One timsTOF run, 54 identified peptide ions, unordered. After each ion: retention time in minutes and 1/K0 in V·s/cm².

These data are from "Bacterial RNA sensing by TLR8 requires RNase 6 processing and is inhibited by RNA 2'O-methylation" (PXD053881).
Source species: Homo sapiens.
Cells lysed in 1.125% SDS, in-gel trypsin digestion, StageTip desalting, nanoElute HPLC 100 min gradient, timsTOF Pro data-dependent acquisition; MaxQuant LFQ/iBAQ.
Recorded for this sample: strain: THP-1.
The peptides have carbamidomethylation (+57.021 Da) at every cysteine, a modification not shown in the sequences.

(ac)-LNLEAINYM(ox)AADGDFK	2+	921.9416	79.3	1.134
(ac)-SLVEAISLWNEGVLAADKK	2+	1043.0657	95.1	1.256
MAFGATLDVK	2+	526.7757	52.2	0.859
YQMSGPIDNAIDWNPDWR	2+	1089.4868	81.7	1.212
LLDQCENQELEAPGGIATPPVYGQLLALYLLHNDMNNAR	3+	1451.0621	93.1	1.249
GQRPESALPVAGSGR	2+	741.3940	16.2	0.984
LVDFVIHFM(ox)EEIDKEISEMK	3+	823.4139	92.1	1.046
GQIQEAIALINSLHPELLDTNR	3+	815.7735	90.3	0.999
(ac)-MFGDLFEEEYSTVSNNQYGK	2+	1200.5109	93.3	1.351
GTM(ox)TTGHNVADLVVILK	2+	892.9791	65.4	1.210
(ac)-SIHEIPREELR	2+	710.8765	35.0	1.027
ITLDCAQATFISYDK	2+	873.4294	68.7	1.096
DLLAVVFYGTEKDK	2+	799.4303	80.6	1.136
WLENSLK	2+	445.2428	32.6	0.803
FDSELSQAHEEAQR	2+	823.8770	18.9	1.105
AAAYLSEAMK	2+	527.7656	30.5	0.848
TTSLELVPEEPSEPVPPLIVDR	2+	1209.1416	83.6	1.290
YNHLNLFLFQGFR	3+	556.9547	81.7	0.817
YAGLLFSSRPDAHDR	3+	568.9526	35.4	0.848
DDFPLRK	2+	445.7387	17.0	0.783
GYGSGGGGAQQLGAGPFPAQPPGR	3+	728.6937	51.2	0.921
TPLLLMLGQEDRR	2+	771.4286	66.6	1.083
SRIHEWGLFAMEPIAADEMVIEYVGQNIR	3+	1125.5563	82.9	1.165
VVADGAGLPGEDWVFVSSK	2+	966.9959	78.3	1.150
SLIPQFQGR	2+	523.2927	51.4	0.840
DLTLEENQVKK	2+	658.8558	21.4	0.966
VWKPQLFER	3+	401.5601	45.7	0.774
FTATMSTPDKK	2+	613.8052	12.6	0.925
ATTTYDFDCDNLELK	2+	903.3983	61.7	1.096
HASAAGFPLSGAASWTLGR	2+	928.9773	69.7	1.129
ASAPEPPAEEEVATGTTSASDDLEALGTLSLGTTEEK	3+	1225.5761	85.5	1.320
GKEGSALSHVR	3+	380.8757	6.1	0.724
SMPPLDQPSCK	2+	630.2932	24.0	0.917
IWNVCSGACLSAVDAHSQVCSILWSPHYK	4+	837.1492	78.0	1.056
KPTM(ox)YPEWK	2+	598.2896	16.8	0.919
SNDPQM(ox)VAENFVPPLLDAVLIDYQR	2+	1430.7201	95.2	1.433
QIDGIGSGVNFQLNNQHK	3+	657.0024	52.0	0.918
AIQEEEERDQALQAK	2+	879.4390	15.6	1.127
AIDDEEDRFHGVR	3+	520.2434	20.3	0.835
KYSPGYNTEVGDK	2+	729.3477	11.3	0.968
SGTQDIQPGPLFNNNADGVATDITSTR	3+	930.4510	72.1	1.022
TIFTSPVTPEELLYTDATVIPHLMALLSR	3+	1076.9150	95.3	1.117
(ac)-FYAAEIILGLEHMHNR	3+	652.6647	90.3	0.908
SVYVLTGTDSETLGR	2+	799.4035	52.6	1.050
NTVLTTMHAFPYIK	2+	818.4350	66.6	1.091
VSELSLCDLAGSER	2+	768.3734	61.3	1.018
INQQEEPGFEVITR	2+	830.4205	50.3	1.035
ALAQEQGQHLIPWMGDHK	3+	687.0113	52.2	0.933
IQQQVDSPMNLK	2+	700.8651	34.1	0.980
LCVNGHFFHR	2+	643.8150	27.0	0.976
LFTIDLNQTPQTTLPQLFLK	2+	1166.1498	91.0	1.308
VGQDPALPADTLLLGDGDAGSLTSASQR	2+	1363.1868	79.8	1.370
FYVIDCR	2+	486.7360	38.9	0.843
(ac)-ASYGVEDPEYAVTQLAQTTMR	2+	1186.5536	85.6	1.261